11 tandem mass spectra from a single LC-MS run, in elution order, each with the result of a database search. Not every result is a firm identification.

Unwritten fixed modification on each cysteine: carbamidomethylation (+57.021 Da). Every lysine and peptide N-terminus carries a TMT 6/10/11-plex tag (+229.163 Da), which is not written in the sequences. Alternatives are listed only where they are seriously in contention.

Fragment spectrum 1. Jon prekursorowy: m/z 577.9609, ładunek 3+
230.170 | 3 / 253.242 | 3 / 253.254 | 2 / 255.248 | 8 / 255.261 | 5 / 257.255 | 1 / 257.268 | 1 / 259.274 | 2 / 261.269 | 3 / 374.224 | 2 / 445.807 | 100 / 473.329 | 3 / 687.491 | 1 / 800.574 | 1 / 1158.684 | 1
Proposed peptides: {"SGPPSSAPSYHPYR": "low"}
Measured neutral mass: 1730.861 Da
Peak identities: {"tag ion": 230.170, "b2": 374.224}

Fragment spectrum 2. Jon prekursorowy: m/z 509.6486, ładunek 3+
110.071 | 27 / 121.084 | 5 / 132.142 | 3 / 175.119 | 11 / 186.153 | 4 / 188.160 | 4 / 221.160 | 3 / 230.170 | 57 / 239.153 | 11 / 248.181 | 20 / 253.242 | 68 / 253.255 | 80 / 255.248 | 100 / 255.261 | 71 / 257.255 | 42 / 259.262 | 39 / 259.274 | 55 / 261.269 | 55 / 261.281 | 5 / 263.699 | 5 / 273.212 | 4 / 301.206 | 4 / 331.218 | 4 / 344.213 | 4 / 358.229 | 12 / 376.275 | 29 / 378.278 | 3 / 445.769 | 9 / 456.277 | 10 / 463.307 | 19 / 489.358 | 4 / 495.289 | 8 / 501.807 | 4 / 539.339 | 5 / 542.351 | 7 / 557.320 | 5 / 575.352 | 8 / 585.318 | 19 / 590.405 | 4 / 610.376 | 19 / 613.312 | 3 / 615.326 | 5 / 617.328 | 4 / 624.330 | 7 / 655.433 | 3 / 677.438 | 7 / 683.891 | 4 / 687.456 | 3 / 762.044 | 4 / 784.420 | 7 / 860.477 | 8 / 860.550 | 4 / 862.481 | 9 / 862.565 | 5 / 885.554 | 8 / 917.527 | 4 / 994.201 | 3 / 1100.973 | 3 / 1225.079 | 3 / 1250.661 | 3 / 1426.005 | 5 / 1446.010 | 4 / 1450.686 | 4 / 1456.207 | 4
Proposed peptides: {"QHEIISTLK": "fairly high"}
Precursor mass error: +0.4 ppm | Explained intensity: 16% | Measured neutral mass: 1525.924 Da
Peak identities: {"tag ion": 230.170, "y1": 376.275, "imm. H": 110.071, "b1": 358.229, "b2": 495.289, "b3": 624.330, "y4": 677.438, "y2": 489.358, "y3": 590.405}

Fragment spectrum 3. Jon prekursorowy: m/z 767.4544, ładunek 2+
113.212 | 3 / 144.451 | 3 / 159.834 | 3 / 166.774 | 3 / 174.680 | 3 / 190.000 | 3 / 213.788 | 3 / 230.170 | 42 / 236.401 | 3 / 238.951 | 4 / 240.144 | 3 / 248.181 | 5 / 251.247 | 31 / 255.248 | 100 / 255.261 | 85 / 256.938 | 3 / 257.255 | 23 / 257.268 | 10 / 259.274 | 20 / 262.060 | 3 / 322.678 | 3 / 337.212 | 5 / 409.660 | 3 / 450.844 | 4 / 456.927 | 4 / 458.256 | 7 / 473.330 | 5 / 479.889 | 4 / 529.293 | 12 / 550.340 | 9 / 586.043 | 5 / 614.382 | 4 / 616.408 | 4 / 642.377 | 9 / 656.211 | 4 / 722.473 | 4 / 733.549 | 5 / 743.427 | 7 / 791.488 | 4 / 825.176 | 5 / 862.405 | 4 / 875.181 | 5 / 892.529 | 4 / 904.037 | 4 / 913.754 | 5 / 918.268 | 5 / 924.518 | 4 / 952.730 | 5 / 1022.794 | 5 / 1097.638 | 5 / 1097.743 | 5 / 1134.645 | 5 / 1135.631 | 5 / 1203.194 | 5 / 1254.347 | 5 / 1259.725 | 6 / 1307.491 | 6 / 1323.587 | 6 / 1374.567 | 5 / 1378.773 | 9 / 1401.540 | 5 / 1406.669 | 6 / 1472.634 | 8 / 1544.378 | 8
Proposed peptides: {"GNGALTLQSSK": "fairly high"}
Precursor mass error: +0.9 ppm | Explained intensity: 17% | Measured neutral mass: 1532.894 Da
Peak identities: {"tag ion": 230.170, "b4": 529.293, "b5": 642.377, "y3": 550.340, "b6": 743.427, "b3": 458.256, "y6": 892.529, "a5": 614.382, "y5": 791.488}

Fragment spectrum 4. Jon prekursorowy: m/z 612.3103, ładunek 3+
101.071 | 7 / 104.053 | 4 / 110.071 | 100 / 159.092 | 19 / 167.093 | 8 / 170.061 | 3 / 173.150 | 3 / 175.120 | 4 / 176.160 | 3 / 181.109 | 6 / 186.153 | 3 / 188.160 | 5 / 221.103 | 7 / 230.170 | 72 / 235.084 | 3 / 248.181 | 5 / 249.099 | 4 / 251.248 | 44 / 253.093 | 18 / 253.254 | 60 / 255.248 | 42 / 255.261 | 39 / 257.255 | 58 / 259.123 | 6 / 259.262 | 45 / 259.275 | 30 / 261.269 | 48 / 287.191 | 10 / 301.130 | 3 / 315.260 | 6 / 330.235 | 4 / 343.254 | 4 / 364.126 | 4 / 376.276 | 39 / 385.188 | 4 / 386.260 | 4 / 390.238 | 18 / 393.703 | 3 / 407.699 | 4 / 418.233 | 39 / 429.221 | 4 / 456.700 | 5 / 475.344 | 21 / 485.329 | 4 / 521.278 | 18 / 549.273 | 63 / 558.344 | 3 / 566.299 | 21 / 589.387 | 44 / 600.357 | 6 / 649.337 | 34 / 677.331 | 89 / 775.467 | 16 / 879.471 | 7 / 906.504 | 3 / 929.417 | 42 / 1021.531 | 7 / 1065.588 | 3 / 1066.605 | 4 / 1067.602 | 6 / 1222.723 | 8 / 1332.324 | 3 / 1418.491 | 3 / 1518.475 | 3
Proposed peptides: {"GMMQHDMWNVK": "high"}
Precursor mass error: -0.2 ppm | Explained intensity: 56% | Measured neutral mass: 1833.909 Da
Peak identities: {"imm. H": 110.071, "b4": 677.331, "tag ion": 230.170, "b3": 549.273, "y3": 589.387, "b6": 929.417, "y1": 376.276, "b2": 418.233, "a4": 649.337, "y2": 475.344, "imm. W": 159.092, "a2": 390.238, "internal HD": 253.093, "a3": 521.278, "y4": 775.467, "b1": 287.191, "y6": 1021.531, "imm. Q": 101.071, "b6-NH3^2": 456.700, "imm. M": 104.053, "b5^2": 407.699, "y5": 906.504, "internal WN": 301.130}

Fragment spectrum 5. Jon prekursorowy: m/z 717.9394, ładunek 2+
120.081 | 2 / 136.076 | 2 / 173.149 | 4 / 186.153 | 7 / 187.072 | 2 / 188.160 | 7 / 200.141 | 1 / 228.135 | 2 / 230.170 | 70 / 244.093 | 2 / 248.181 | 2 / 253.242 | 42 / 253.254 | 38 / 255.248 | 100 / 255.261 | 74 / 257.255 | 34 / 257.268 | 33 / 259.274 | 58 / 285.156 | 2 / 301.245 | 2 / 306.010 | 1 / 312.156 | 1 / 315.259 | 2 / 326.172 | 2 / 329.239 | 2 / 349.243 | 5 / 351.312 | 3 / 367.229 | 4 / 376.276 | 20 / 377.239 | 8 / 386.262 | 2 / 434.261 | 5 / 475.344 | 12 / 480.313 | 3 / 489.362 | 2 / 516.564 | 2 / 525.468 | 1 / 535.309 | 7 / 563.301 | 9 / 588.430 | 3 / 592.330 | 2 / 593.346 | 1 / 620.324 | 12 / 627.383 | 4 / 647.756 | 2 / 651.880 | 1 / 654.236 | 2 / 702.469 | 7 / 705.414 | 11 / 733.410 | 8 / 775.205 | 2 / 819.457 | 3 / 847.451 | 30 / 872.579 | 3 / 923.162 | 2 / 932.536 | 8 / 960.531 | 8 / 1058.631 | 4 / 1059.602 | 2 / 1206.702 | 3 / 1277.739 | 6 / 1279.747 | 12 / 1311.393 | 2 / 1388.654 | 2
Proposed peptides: {"FGEGINIVK": "high"}
Precursor mass error: -0.4 ppm | Explained intensity: 34% | Measured neutral mass: 1433.864 Da
Peak identities: {"tag ion": 230.170, "b6": 847.451, "y1": 376.276, "b4": 620.324, "y2": 475.344, "a5": 705.414, "b3": 563.301, "b7": 960.531, "b5": 733.410, "a7": 932.536, "b1": 377.239, "a3": 535.309, "y4": 702.469, "b2": 434.261, "a1": 349.243, "y8": 1058.631, "a6": 819.457, "y6": 872.579, "y3": 588.430, "imm. F": 120.081, "internal GEG": 244.093, "internal GIN": 285.156, "a4": 592.330, "b8": 1059.602}

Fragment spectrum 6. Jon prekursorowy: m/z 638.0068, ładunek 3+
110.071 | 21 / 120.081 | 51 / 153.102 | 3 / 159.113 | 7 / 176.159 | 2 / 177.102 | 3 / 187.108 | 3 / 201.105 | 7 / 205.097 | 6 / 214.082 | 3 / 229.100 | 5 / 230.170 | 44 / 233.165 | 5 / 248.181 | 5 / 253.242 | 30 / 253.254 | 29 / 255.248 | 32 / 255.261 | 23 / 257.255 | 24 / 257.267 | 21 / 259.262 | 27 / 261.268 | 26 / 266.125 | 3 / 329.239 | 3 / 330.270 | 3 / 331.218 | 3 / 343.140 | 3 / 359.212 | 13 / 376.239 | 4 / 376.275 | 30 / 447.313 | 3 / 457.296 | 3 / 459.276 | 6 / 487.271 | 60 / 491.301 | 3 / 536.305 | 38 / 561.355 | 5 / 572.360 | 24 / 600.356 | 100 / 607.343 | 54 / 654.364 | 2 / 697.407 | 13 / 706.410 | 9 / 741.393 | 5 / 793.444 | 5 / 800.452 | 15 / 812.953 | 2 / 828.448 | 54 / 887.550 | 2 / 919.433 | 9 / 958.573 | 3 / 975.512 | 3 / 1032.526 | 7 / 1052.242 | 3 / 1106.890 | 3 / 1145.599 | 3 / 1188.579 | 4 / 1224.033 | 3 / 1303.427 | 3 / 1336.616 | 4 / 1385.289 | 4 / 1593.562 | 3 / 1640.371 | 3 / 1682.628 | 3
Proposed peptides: {"EQLPMFGSSVACK": "high"}
Precursor mass error: -0.7 ppm | Explained intensity: 61% | Measured neutral mass: 1910.999 Da
Peak identities: {"b3": 600.356, "b2": 487.271, "y3": 607.343, "b5": 828.448, "imm. F": 120.081, "tag ion": 230.170, "y2": 536.305, "y1": 376.275, "a3": 572.360, "a5": 800.452, "b4": 697.407, "b1": 359.212, "y4": 706.410, "internal SV-CO": 159.113, "internal PM-CO": 201.105, "a2": 459.276, "internal FG": 205.097, "y5": 793.444, "internal PM": 229.100, "b6": 975.512, "internal FG-CO": 177.102, "a1": 331.218, "internal SV": 187.108}

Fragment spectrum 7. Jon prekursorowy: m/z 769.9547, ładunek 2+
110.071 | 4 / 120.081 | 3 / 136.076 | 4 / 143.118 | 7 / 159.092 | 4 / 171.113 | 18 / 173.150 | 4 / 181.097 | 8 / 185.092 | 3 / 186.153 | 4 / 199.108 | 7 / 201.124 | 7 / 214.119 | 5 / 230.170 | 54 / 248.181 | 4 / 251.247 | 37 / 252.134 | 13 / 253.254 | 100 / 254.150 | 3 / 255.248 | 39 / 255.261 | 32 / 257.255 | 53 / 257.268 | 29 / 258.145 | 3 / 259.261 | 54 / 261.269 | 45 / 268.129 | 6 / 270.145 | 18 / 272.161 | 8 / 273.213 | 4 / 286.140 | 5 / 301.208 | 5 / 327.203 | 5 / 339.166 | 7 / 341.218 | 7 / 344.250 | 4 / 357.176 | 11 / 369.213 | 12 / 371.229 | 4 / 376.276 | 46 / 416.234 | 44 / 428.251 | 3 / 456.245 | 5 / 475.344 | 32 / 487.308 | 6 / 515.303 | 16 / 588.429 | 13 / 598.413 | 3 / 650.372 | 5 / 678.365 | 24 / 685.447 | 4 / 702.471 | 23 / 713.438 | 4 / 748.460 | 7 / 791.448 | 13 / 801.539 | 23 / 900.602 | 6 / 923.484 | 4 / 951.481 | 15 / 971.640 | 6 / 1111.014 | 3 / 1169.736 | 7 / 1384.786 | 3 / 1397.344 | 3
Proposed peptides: {"ADVYLCLVK": "high"}
Precursor mass error: +0.3 ppm | Explained intensity: 31% | Measured neutral mass: 1537.895 Da
Peak identities: {"tag ion": 230.170, "y1": 376.276, "b2": 416.234, "y2": 475.344, "b4": 678.365, "b3": 515.303, "b6": 951.481, "y3": 588.429, "b5": 791.448, "y4": 748.460, "a3": 487.308, "b1": 301.208, "a4": 650.372, "a6": 923.484, "a1": 273.213, "imm. Y": 136.076}

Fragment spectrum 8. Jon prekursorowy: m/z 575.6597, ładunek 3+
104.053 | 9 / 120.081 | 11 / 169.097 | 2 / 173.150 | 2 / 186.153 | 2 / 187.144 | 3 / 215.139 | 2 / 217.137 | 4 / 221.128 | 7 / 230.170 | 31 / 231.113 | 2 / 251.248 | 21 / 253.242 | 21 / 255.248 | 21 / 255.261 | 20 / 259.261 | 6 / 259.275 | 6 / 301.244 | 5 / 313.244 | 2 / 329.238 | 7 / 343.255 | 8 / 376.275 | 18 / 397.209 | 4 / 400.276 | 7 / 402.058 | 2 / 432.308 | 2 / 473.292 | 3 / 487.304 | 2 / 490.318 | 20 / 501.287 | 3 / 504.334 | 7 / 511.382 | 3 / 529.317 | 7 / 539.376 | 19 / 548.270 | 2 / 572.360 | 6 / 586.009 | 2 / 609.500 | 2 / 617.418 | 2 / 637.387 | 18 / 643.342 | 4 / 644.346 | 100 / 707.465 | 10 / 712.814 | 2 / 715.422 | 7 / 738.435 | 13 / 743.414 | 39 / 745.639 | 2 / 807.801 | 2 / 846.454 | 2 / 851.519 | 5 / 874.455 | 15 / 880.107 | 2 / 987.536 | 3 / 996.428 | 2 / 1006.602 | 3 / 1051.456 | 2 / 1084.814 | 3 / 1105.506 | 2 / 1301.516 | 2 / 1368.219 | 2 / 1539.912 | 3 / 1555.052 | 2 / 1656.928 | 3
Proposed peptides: {"VAEDVMLTFNK": "high"}
Precursor mass error: -0.7 ppm | Explained intensity: 59% | Measured neutral mass: 1723.957 Da
Peak identities: {"b4": 644.346, "b5": 743.414, "tag ion": 230.170, "y2": 490.318, "y3": 637.387, "y1": 376.275, "b6": 874.455, "y4": 738.435, "imm. F": 120.081, "imm. M": 104.053, "b2": 400.276, "b1": 329.238, "a5": 715.422, "b3": 529.317, "y5": 851.519, "a1": 301.244, "y2-NH3": 473.292, "internal LT-CO": 187.144, "b7": 987.536, "internal LT": 215.139, "a6": 846.454}

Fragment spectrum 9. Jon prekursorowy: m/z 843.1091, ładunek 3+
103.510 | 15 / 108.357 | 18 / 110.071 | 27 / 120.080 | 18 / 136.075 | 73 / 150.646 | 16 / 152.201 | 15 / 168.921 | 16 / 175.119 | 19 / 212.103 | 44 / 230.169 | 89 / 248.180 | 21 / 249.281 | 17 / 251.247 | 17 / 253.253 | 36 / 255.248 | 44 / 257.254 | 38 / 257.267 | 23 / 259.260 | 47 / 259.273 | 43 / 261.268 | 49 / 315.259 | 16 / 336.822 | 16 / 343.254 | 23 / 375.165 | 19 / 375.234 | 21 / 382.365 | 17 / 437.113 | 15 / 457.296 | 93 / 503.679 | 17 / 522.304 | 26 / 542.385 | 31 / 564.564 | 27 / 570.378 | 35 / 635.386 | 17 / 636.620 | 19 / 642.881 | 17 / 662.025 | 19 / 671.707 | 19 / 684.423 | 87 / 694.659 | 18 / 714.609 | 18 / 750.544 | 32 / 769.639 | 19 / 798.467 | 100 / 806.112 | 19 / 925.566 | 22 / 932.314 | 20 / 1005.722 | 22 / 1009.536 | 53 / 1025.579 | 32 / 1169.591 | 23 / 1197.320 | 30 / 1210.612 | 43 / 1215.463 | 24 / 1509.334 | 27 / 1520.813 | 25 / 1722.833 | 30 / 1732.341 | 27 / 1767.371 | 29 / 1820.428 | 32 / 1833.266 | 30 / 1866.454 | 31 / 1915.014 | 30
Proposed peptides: {"LNINNLNYENSPNYLFTVR": "high"}
Precursor mass error: -0.6 ppm | Explained intensity: 39% | Measured neutral mass: 2526.305 Da
Peak identities: {"b5": 798.467, "b2": 457.296, "tag ion": 230.169, "b4": 684.423, "imm. Y": 136.075, "y8": 1009.536, "y10": 1210.612, "b3": 570.378, "a3": 542.385, "y4": 522.304, "b1": 343.254, "y3": 375.234, "y1": 175.119, "internal PNY": 375.165, "imm. F": 120.080, "y5": 635.386, "a1": 315.259}

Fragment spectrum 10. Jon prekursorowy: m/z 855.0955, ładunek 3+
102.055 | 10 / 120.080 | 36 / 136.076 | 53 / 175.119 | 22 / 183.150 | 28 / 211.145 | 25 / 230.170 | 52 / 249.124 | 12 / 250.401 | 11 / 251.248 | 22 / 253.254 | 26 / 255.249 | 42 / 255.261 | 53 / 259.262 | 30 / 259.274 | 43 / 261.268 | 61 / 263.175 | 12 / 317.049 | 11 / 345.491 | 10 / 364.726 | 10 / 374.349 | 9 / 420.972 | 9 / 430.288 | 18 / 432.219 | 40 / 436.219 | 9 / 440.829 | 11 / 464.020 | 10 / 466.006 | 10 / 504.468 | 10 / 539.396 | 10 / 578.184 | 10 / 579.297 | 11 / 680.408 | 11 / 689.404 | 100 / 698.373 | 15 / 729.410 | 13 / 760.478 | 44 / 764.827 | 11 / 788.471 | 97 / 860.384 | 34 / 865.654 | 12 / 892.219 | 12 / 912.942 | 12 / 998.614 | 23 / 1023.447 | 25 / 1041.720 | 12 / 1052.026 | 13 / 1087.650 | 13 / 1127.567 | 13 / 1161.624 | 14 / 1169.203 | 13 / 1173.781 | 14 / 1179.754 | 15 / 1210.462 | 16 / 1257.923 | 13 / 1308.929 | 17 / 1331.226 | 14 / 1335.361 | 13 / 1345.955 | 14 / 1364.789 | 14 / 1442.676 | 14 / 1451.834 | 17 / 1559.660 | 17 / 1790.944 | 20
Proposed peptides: {"LSTTGVPLYFTMYAQNDAGER": "fairly high"}
Precursor mass error: +0.8 ppm | Explained intensity: 39% | Measured neutral mass: 2562.265 Da
Peak identities: {"b5": 689.404, "b6": 788.471, "imm. Y": 136.076, "tag ion": 230.170, "a6": 760.478, "y4": 432.219, "imm. F": 120.080, "y8": 860.384, "y9": 1023.447, "b8": 998.614, "y1": 175.119, "b2": 430.288, "imm. E": 102.055}

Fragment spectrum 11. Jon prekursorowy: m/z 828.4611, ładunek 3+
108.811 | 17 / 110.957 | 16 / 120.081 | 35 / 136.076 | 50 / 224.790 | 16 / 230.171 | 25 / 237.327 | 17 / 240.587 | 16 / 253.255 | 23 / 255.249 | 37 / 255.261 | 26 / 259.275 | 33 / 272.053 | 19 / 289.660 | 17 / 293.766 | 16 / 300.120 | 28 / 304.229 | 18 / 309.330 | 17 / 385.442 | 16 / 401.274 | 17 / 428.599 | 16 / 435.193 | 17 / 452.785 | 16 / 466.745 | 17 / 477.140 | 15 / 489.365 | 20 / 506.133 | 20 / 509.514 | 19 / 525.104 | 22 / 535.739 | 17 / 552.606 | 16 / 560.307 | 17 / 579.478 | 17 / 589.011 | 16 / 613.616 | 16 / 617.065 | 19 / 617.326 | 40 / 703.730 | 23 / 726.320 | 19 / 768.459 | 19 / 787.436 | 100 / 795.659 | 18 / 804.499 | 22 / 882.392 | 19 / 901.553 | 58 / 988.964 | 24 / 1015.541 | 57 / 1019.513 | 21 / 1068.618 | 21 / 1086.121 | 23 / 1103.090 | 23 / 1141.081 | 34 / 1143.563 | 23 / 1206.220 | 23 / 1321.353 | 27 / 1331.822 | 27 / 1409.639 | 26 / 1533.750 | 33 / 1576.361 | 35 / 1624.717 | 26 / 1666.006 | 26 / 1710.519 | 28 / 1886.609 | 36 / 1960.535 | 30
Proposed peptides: {"ACVGLGIDYFTGVPDSLLK": "fairly high"}
Precursor mass error: +2.7 ppm | Explained intensity: 28% | Measured neutral mass: 2482.361 Da
Peak identities: {"b6": 787.436, "y6": 901.553, "b8": 1015.541, "imm. Y": 136.076, "b4": 617.326, "imm. F": 120.081, "internal PDS": 300.120, "tag ion": 230.171, "y5": 804.499, "y2": 489.365, "b3": 560.307}

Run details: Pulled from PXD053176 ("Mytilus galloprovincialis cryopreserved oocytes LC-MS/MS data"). The biological source of the sample is Mytilus galloprovincialis. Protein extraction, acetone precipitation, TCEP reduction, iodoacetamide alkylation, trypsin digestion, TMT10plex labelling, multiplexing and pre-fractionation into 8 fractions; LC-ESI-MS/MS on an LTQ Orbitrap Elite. Enzyme used for proteolysis: trypsin. Spectra were acquired on LTQ Orbitrap Elite.